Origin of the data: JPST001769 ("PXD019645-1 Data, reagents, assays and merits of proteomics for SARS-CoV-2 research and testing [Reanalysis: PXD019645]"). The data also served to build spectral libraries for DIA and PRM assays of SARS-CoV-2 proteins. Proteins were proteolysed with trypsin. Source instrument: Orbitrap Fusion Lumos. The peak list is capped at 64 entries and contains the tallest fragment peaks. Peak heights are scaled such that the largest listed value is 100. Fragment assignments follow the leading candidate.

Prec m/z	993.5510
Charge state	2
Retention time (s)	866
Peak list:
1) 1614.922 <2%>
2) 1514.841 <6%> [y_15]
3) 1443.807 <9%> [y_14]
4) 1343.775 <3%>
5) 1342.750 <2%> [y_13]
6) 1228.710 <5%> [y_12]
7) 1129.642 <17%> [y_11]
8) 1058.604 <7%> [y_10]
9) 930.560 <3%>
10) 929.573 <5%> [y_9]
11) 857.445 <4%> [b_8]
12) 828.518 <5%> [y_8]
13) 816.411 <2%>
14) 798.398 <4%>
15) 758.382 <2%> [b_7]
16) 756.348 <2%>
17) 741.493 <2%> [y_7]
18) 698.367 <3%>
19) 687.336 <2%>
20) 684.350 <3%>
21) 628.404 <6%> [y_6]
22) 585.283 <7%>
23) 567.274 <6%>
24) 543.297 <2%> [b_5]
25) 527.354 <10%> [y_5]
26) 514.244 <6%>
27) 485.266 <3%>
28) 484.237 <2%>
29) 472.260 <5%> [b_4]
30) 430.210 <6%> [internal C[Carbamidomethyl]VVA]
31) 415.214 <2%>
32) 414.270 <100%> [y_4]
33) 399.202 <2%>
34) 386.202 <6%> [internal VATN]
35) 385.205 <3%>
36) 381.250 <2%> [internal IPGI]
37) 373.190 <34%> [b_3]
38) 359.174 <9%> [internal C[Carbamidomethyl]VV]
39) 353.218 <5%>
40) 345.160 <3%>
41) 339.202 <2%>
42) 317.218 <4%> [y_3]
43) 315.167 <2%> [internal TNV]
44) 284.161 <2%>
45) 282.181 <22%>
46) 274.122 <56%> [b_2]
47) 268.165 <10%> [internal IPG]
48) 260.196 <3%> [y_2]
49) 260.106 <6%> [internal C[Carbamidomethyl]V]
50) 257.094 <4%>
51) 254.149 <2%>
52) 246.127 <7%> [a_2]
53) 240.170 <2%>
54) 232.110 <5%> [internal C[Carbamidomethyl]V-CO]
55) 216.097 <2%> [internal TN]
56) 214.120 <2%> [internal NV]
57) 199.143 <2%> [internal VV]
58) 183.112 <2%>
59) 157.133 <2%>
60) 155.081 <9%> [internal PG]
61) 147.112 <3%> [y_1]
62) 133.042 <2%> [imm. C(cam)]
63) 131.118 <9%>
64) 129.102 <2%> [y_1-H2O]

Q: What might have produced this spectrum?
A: LC[Carbamidomethyl]VVATNVAETSLTIPGIK
ID confidence: very high, 99%

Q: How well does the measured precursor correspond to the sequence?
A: The calculated m/z is 993.5506, so the error is +0.4 ppm.

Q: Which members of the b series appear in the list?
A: b2, b3, b4, b5, b7 and b8.

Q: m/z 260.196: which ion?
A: It is y_2 at m/z 260.196: the last 2 residues (IK), charge 1+.